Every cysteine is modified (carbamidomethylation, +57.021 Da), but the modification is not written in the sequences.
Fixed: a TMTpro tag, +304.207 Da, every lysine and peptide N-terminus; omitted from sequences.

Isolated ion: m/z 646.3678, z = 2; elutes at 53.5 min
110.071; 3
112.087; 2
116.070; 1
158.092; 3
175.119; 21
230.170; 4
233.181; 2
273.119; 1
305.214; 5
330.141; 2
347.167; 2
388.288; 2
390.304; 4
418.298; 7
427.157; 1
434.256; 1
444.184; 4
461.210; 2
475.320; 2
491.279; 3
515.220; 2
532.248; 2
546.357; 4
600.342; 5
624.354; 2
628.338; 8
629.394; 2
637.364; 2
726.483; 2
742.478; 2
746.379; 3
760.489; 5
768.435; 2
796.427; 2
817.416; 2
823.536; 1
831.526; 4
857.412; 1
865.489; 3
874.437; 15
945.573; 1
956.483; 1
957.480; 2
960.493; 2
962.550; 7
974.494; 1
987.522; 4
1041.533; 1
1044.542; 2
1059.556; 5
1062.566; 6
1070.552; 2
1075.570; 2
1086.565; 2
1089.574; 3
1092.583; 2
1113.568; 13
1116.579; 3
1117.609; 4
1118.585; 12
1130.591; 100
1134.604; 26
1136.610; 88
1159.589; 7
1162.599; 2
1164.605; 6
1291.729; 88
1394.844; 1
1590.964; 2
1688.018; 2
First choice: LGATLANGDR
ID confidence: 99%
Modified residues: only the fixed ones; Share of listed intensity explained: 36%; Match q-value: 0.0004
Fragment ions: 112.09 is Imm-R-17, 158.09 is y1-17, 175.12 is y1, 273.12 is y2-17, 305.21 is intact tag, 330.14 is y3-17, 347.17 is y3, 390.30 is a1, 418.30 is b1, 444.18 is y4-17, 461.21 is y4, 475.32 is b2, 515.22 is y5-17, 532.25 is y5, 546.36 is b3, 629.39 is b4-18, 637.36 is precursor-18^2+, 742.48 is b5-18, 746.38 is y7, 760.49 is b5, 817.42 is y8, 831.53 is b6, 857.41 is y9-17, 874.44 is y9, 945.57 is b7, 1117.61 is b9, 1291.73 is precursor
Further peaks fit a co-eluting peptide: EGHPAPPPVKPPPSPVNVR/4 at m/z 645.88, with 491.28 is b2, 628.34 is b3, 768.44 is y7, 796.43 is b5, 865.49 is y8, 1394.84 is y10, 1590.96 is y12, 1688.02 is y13

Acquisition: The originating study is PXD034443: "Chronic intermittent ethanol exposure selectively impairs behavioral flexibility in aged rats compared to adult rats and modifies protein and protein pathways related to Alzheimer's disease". The sample derives from Rattus norvegicus. Sample details: material: hippocampus; time: young adult (8 weeks old at start); tmt mix: ethanol gavage and water gavage rats; fraction: 4. Digestion of the proteins employed trypsin. Spectra from Q Exactive HF.